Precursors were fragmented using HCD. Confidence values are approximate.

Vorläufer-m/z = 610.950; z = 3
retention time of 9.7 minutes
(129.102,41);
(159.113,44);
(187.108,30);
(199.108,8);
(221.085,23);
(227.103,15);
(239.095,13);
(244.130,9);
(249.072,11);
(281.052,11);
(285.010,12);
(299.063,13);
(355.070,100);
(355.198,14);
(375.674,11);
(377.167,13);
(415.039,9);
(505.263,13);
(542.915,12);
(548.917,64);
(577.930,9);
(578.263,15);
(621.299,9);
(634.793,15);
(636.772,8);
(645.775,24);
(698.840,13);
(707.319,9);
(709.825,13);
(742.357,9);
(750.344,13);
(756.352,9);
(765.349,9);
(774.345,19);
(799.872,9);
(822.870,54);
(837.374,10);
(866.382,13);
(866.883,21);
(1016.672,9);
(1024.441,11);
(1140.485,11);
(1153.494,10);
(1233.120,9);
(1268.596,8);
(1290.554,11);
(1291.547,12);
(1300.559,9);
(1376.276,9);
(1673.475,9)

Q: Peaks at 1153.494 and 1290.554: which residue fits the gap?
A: A residue mass of 137.059, that of histidine (H), matches the observed gap of 137.060.

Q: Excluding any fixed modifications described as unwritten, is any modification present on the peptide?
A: None.

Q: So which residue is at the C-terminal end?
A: D (aspartate).

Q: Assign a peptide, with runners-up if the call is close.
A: VSPEKHEESTSDKKDD (confident)

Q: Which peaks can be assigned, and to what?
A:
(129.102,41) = ?;
(159.113,44) = a(2);
(187.108,30) = b(2);
(199.108,8) = ?;
(221.085,23) = ?;
(227.103,15) = ?;
(239.095,13) = ?;
(244.130,9) = y(4)-18^2;
(249.072,11) = y(2);
(281.052,11) = ?;
(285.010,12) = ?;
(299.063,13) = ?;
(355.070,100) = ?;
(355.198,14) = int. PEK;
(375.674,11) = ?;
(377.167,13) = y(3);
(415.039,9) = ?;
(505.263,13) = y(4);
(542.915,12) = ?;
(548.917,64) = y(14)^3;
(577.930,9) = y(15)^3;
(578.263,15) = y(15)^3+i;
(621.299,9) = int. PEKHE;
(634.793,15) = ?;
(636.772,8) = y(11)-18^2;
(645.775,24) = y(11)^2;
(698.840,13) = ?;
(707.319,9) = y(6);
(709.825,13) = y(12)^2;
(742.357,9) = ?;
(750.344,13) = int. PEKHEE;
(756.352,9) = ?;
(765.349,9) = y(13)-18^2;
(774.345,19) = y(13)^2;
(799.872,9) = ?;
(822.870,54) = y(14)^2;
(837.374,10) = ?;
(866.382,13) = y(15)^2;
(866.883,21) = y(15)^2+i;
(1016.672,9) = ?;
(1024.441,11) = y(9);
(1140.485,11) = ?;
(1153.494,10) = y(10);
(1233.120,9) = ?;
(1268.596,8) = ?;
(1290.554,11) = y(11);
(1291.547,12) = y(11)+i;
(1300.559,9) = ?;
(1376.276,9) = ?;
(1673.475,9) = ?